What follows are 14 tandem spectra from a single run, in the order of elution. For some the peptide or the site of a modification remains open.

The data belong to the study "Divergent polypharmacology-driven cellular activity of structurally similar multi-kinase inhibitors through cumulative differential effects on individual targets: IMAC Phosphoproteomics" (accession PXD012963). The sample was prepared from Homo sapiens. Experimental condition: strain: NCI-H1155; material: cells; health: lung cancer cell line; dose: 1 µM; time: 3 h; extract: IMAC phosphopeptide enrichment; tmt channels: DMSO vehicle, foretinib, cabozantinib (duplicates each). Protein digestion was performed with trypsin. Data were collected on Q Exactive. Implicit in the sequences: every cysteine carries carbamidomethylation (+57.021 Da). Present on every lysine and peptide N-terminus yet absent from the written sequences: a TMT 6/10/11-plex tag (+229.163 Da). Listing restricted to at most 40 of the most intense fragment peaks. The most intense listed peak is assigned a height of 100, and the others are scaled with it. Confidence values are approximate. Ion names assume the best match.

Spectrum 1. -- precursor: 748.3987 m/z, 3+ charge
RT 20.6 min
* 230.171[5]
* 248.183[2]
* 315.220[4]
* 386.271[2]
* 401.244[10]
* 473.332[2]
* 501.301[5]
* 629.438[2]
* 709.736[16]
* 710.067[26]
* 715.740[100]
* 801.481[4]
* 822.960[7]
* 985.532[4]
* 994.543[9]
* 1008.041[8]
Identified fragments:
- 473.332: y(2) +PK
- 629.438: y(3) +R
- 315.220: y(3) 2+
- 801.481: y(5) +GD
- 401.244: y(5) 2+
- 386.271: b(1) +R
- 501.301: b(2) +D
- 822.960: y(12)-H3PO4 2+
- 715.740: precursor-H3PO4 3+
- 230.171: tag ion
Plausible peptides:
#1 RDS(+79.97)SGGTKDGDRPK [40%]
#2 RDSS(+79.97)GGTKDGDRPK [35%]
#3 RDSSGGT(+79.97)KDGDRPK [15%]
The doubt is over which residue is modified.
Precursor neutral mass: 2242.174 Da

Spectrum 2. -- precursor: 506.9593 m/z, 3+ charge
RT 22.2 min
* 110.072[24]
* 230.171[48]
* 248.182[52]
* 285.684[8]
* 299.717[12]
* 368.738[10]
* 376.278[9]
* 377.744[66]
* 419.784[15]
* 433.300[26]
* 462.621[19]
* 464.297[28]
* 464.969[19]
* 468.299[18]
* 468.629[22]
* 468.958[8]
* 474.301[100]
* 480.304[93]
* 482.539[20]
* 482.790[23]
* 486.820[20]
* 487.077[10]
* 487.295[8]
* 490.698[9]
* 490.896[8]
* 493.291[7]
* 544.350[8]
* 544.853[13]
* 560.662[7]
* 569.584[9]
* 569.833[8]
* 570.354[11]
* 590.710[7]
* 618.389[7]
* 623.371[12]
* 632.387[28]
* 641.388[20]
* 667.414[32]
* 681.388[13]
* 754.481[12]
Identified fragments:
- 376.278: y(1) +K
- 433.300: y(2) +G
- 570.354: y(3) +H
- 285.684: y(3) 2+
- 667.414: y(4) +P
- 299.717: b(3) 2+ +LVR
- 754.481: b(5)-H3PO4
- 377.744: b(5)-H3PO4 2+
- 474.301: precursor-H3PO4 3+
- 110.072: H immonium
- 230.171: tag ion
Plausible peptides:
#1 LVRSS(+79.97)PHGK [85%]
#2 LVRS(+79.97)SPHGK [10%]
The doubt is over which residue is modified.
Calculated monoisotopic mass: 1517.8485 Da | Share of listed intensity explained: 40% | Precursor neutral mass: 1517.856 Da

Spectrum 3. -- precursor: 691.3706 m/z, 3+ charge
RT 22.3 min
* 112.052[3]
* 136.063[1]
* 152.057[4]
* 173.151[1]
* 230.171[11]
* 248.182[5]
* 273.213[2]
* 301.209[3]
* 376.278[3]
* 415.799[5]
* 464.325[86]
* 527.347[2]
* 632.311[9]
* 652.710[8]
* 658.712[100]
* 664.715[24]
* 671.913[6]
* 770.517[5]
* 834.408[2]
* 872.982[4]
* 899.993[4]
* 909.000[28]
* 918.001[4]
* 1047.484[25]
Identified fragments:
- 376.278: y(1) +K
- 415.799: y(3) 2+ +PK
- 464.325: y(4) 2+ +P
- 301.209: b(1) +A
- 632.311: b(4) +SED
- 834.408: b(6) +TT
- 527.347: y(6)-H3PO4 2+
- 671.913: y(9)-H3PO4 2+
- 1047.484: b(9)-H3PO4
- 273.213: a(1)
- 658.712: precursor-H3PO4 3+
- 230.171: tag ion
Plausible peptides:
#1 ASEDTTSGS(+79.97)PPKK [98%]
Calculated monoisotopic mass: 2071.0807 Da | Share of listed intensity explained: 73% | Precursor neutral mass: 2071.090 Da

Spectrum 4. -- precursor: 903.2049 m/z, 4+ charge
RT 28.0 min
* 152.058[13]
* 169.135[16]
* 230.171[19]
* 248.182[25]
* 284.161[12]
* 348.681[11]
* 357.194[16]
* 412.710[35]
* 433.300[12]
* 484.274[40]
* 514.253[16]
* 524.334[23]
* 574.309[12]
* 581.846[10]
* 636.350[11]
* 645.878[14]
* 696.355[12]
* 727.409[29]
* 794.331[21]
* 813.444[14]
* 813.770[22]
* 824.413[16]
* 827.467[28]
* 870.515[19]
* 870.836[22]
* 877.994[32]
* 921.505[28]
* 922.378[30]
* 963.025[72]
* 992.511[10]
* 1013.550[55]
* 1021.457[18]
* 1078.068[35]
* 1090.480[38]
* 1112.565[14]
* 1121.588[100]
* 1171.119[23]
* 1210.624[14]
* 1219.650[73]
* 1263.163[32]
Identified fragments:
- 433.300: y(2) +GK
- 524.334: y(5) 2+ +KQE
- 581.846: y(6) 2+ +D
- 645.878: y(7) 2+ +Q
- 727.409: y(8) 2+ +Y
- 827.467: y(10) 2+ +SL
- 877.994: y(11) 2+ +T
- 921.505: y(12) 2+ +S
- 794.331: b(5)
- 1021.457: b(7) +QV
- 963.025: y(13)-H2O 2+
- 484.274: b(3)-H3PO4
- 696.355: b(5)-H3PO4
- 824.413: b(6)-H3PO4
- 1090.480: b(8)-H2O
- 284.161: int VSP
- 230.171: tag ion
Plausible peptides:
#1 QGS(+79.97)PDQVSPVSEM(+15.99)TSTSLYQDKQEGK [90%]
Calculated monoisotopic mass: 3608.7526 Da | Share of listed intensity explained: 41% | Precursor neutral mass: 3608.790 Da

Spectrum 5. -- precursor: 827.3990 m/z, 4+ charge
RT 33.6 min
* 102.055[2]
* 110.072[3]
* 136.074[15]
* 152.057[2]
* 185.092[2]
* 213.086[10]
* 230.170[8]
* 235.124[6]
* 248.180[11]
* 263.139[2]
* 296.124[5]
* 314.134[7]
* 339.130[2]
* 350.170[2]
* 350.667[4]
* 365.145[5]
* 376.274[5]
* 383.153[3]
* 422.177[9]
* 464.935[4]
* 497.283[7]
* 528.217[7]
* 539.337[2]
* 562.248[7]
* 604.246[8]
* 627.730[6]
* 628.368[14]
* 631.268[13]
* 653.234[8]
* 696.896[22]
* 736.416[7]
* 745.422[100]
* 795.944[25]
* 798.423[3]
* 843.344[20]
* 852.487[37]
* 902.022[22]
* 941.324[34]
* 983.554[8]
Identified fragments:
- 376.274: y(1) +K
- 539.337: y(2) +Y
- 628.368: y(6) 2+
- 696.896: y(7) 2+ +H
- 464.935: y(7) 3+
- 745.422: y(8) 2+ +P
- 497.283: y(8) 3+
- 795.944: y(9) 2+ +T
- 852.487: y(10) 2+ +L
- 902.022: y(11) 2+ +V
- 983.554: y(12) 2+ +Y
- 562.248: b(3) +GCD
- 941.324: b(6) +S(+79.97)PD
- 736.416: y(8)-H2O 2+
- 631.268: b(4)-H3PO4
- 843.344: b(6)-H3PO4
- 185.092: int PD-CO
- 213.086: int PD
- 263.139: int YV
- 296.124: int PDT-H2O
- 314.134: int PDT
- 350.170: int SYV
- 102.055: E immonium
- 110.072: H immonium
- 136.074: Y immonium
- 230.170: tag ion
Plausible peptides:
#1 GCDS(+79.97)PDPDTSYVLTPHTEEKYK [99%]
Calculated monoisotopic mass: 3305.5772 Da | Share of listed intensity explained: 84% | Precursor neutral mass: 3305.567 Da

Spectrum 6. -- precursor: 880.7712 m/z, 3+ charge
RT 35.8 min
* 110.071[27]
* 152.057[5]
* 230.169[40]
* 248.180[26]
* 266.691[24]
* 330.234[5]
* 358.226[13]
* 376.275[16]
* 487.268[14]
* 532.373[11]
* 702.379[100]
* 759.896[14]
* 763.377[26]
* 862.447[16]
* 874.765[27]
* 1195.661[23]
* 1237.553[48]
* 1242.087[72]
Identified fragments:
- 376.275: y(1) +K
- 532.373: y(2) +R
- 266.691: y(2) 2+
- 1195.661: y(9)
- 702.379: y(11) 2+ +HA
- 759.896: y(12) 2+ +D
- 358.226: b(1) +Q
- 487.268: b(2) +E
- 763.377: b(4) +FE
- 862.447: b(5) +V
- 1237.553: b(8) +MED
- 330.234: a(1)
- 874.765: precursor-H2O 3+
- 110.071: H immonium
- 230.169: tag ion
Plausible peptides:
#1 QEFEVMEDHAGTYGLGDRK [99%]
Calculated monoisotopic mass: 2639.3055 Da | Share of listed intensity explained: 80% | Precursor neutral mass: 2639.292 Da

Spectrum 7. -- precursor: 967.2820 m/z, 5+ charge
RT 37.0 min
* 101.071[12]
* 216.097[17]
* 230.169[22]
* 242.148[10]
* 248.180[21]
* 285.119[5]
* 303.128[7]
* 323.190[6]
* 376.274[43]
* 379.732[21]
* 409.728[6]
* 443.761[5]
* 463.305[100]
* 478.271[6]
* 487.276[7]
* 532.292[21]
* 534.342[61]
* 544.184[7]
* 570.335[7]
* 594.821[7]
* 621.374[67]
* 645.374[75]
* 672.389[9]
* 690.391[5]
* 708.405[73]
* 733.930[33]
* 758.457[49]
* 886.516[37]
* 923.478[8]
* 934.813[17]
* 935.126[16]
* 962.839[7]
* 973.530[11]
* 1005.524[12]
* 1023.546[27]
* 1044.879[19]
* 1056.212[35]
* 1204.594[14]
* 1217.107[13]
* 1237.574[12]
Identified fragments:
- 376.274: y(1) +K
- 463.305: y(2) +S
- 534.342: y(3) +A
- 621.374: y(4) +S
- 708.405: y(5) +S
- 532.292: b(4)
- 645.374: b(5) +L
- 758.457: b(6) +L
- 886.516: b(7) +Q
- 690.391: y(5)-H2O
- 409.728: y(6)-H2O 2+
- 216.097: int QS
- 242.148: int LQ
- 285.119: int SQS-H2O
- 303.128: int SQS
- 544.184: int PDSED
- 101.071: Q immonium
- 230.169: tag ion
Plausible peptides:
#1 SGSALLQSQSSTEDPKDEPAELKPDSEDLS(+79.97)SQSSASK [30%]
#2 SGSALLQSQSSTEDPKDEPAELKPDSEDLSS(+79.97)QSSASK [25%]
#3 SGSALLQSQSSTEDPKDEPAELKPDS(+79.97)EDLSSQSSASK [10%]
#4 SGSALLQSQSS(+79.97)TEDPKDEPAELKPDSEDLSSQSSASK [10%]
#5 something unlisted [25%]
The doubt is over which residue is modified.
Precursor neutral mass: 4831.374 Da

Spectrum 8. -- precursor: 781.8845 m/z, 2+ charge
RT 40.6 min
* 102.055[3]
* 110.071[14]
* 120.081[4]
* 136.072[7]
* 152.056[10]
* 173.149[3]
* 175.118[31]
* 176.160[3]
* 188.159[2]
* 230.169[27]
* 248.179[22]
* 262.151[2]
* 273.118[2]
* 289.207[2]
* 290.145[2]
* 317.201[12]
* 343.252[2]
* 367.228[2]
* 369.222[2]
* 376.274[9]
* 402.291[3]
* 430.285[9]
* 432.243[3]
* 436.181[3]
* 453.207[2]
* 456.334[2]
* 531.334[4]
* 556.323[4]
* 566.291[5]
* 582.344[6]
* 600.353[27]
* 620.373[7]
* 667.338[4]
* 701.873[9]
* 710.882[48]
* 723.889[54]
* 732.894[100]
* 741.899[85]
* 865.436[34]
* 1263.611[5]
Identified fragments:
- 175.118: y(1) +R
- 290.145: y(2) +D
- 453.207: y(3) +Y
- 566.291: y(4) +L
- 667.338: y(5) +T
- 865.436: y(7) +PT
- 317.201: b(1) +S
- 430.285: b(2) +I
- 531.334: b(3) +T
- 273.118: y(2)-NH3
- 436.181: y(3)-NH3
- 600.353: b(4)-H3PO4
- 289.207: a(1)
- 402.291: a(2)
- 732.894: precursor-H3PO4 2+
- 230.169: tag ion
Plausible peptides:
#1 SITS(+79.97)PTTLYDR [99%]
Calculated monoisotopic mass: 1561.7592 Da | Share of listed intensity explained: 47% | Precursor neutral mass: 1561.754 Da

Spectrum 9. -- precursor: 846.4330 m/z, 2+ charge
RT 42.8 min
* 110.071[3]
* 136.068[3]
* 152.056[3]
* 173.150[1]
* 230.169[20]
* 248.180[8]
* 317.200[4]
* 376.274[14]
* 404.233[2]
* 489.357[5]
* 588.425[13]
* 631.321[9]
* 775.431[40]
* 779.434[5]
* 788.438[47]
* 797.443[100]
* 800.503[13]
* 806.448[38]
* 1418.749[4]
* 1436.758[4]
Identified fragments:
- 376.274: y(1) +K
- 489.357: y(2) +L
- 588.425: y(3) +V
- 800.503: y(5) +PD
- 317.200: b(1) +S
- 404.233: b(2) +S
- 631.321: b(5)-H3PO4
- 797.443: precursor-H3PO4 2+
- 230.169: tag ion
Plausible peptides:
#1 SSGTS(+79.97)YPDVLK [55%]
#2 SSGT(+79.97)SYPDVLK [40%]
The doubt is over which residue is modified.
Precursor neutral mass: 1690.851 Da

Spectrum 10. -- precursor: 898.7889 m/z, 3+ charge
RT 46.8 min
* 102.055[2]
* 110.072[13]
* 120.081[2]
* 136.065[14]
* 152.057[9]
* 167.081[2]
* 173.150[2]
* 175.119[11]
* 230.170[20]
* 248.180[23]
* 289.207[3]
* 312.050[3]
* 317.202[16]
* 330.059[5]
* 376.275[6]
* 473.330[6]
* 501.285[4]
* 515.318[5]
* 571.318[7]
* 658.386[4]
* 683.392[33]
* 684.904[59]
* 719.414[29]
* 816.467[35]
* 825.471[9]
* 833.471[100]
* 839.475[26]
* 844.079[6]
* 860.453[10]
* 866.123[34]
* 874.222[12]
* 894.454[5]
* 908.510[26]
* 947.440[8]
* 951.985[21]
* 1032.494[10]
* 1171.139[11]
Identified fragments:
- 175.119: y(1) +R
- 571.318: y(5)
- 515.318: y(7) 2+ +KT
- 684.904: y(10) 2+ +PLE
- 825.471: y(13) 2+ +PPS
- 317.202: b(1) +S
- 501.285: b(3) +PS
- 719.414: y(11)-H2O 2+
- 816.467: y(13)-H2O 2+
- 908.510: y(15)-H3PO4 2+
- 1032.494: y(16)-NH3 2+
- 683.392: b(5)-H3PO4
- 947.440: b(7)-H3PO4
- 289.207: a(1)
- 866.123: precursor-H3PO4 3+
- 102.055: E immonium
- 230.170: tag ion
Plausible peptides:
#1 SPSLS(+79.97)PS(+79.97)PPSPLEKTPLGER [45%]
#2 SPSLS(+79.97)PSPPS(+79.97)PLEKTPLGER [40%]
The doubt is over which residue is modified.
Precursor neutral mass: 2693.345 Da

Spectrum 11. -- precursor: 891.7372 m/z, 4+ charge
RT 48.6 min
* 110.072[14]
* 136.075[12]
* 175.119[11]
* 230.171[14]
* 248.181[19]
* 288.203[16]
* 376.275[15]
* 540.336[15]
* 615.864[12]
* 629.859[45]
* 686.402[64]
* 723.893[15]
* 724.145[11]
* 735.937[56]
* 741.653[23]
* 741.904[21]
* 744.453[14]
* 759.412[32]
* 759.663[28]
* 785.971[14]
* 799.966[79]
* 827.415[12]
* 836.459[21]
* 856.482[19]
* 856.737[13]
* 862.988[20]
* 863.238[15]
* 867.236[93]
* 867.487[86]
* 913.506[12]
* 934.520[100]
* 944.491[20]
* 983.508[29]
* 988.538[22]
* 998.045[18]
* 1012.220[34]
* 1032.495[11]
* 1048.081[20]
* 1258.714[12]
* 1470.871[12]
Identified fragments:
- 175.119: y(1) +R
- 983.508: y(16) 2+
- 1258.714: b(8)
- 629.859: b(8) 2+
- 686.402: b(9) 2+ +I
- 1470.871: b(10) +V
- 735.937: b(10) 2+
- 799.966: b(11) 2+ +Q
- 540.336: y(8)-H3PO4 2+
- 836.459: y(14)-H3PO4 2+
- 934.520: y(16)-H3PO4 2+
- 1048.081: y(18)-H3PO4 2+
- 867.236: precursor-H3PO4 4+
- 136.075: Y immonium
- 230.171: tag ion
- 867.487: precursor-H3PO4 4+ M+1
Plausible peptides:
#1 LIRPEYAWIVQPVSGAVYDRPGAS(+79.97)PKR [85%]
#2 something unlisted [15%]
Calculated monoisotopic mass: 3562.9220 Da | Share of listed intensity explained: 61% | Precursor neutral mass: 3562.920 Da

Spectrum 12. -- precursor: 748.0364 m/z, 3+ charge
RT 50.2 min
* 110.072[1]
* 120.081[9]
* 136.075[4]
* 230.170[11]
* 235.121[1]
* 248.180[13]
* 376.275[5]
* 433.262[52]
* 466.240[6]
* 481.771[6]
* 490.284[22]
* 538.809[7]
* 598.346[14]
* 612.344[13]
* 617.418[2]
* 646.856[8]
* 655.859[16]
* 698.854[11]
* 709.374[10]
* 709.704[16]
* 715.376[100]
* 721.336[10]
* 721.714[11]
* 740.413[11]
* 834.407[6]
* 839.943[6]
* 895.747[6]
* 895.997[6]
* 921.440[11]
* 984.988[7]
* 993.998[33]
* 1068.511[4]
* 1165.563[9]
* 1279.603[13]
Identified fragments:
- 466.240: y(4)
- 433.262: b(3) 2+ +YKD
- 490.284: b(4) 2+ +N
- 538.809: b(5) 2+ +P
- 612.344: b(6) 2+ +F
- 655.859: b(7) 2+ +S
- 834.407: y(8)-H3PO4
- 921.440: y(9)-H3PO4
- 1068.511: y(10)-H3PO4
- 1165.563: y(11)-H3PO4
- 1279.603: y(12)-H3PO4
- 481.771: b(4)-NH3 2+
- 646.856: b(7)-H2O 2+
- 839.943: b(11)-H3PO4 2+
- 715.376: precursor-H3PO4 3+
- 120.081: F immonium
- 136.075: Y immonium
- 230.170: tag ion
Plausible peptides:
#1 YKDNPFSLGES(+79.97)FGSR [98%]
Calculated monoisotopic mass: 2241.0873 Da | Share of listed intensity explained: 66% | Precursor neutral mass: 2241.087 Da

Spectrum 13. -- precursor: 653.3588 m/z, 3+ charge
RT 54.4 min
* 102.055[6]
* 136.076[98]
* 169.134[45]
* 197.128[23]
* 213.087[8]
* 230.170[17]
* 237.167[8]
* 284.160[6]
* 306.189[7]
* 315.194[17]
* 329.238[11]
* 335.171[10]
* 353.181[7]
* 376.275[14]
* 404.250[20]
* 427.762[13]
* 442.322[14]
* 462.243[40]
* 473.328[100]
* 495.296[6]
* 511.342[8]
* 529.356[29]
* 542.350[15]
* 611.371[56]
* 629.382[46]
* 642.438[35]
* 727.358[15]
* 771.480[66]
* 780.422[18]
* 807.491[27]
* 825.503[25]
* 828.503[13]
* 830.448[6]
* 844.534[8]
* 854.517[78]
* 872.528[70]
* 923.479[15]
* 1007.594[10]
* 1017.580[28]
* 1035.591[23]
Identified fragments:
- 376.275: y(1) +K
- 473.328: y(2) +P
- 237.167: y(2) 2+
- 727.358: y(4) +SS(+79.97)
- 923.479: y(6) +PV
- 462.243: y(6) 2+
- 329.238: b(1) +V
- 442.322: b(2) +L
- 529.356: b(3) +S
- 642.438: b(4) +L
- 771.480: b(5) +E
- 872.528: b(6) +T
- 1035.591: b(7) +Y
- 542.350: y(3)-H3PO4
- 629.382: y(4)-H3PO4
- 315.194: y(4)-H3PO4 2+
- 825.503: y(6)-H3PO4
- 511.342: b(3)-H2O
- 854.517: b(6)-H2O
- 1017.580: b(7)-H2O
- 844.534: a(6)
- 1007.594: a(7)
- 169.134: int PV-CO
- 197.128: int PV
- 284.160: int PVS
- 102.055: E immonium
- 136.076: Y immonium
- 230.170: tag ion
Plausible peptides:
#1 VLSLETYPVSS(+79.97)PK [98%]
Calculated monoisotopic mass: 1957.0579 Da | Share of listed intensity explained: 82% | Precursor neutral mass: 1957.055 Da

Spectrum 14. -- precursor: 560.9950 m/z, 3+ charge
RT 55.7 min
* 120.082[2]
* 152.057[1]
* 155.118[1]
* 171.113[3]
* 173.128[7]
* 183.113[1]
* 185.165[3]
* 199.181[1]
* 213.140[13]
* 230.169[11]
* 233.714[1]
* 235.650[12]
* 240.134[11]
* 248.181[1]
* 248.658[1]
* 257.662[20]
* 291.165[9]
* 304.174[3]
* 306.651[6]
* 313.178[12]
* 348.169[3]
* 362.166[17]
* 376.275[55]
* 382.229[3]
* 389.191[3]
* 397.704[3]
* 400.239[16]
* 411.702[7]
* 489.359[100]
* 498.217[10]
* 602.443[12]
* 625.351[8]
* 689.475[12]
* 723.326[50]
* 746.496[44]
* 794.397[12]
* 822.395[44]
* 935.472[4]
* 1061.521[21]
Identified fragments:
- 376.275: y(1) +K
- 489.359: y(2) +L
- 602.443: y(3) +I
- 689.475: y(4) +S
- 746.496: y(5) +G
- 498.217: b(2) +TS(+79.97)
- 723.326: b(4) +PQ
- 822.395: b(5) +V
- 935.472: b(6) +L
- 400.239: b(2)-H3PO4
- 625.351: b(4)-H3PO4
- 1061.521: b(8)-H2O
- 794.397: a(5)
- 171.113: int LG
- 230.169: tag ion
Plausible peptides:
#1 TS(+79.97)PQVLGSILK [90%]
#2 T(+79.97)SPQVLGSILK [10%]
The doubt is over which residue is modified.
Calculated monoisotopic mass: 1679.9629 Da | Share of listed intensity explained: 74% | Precursor neutral mass: 1679.963 Da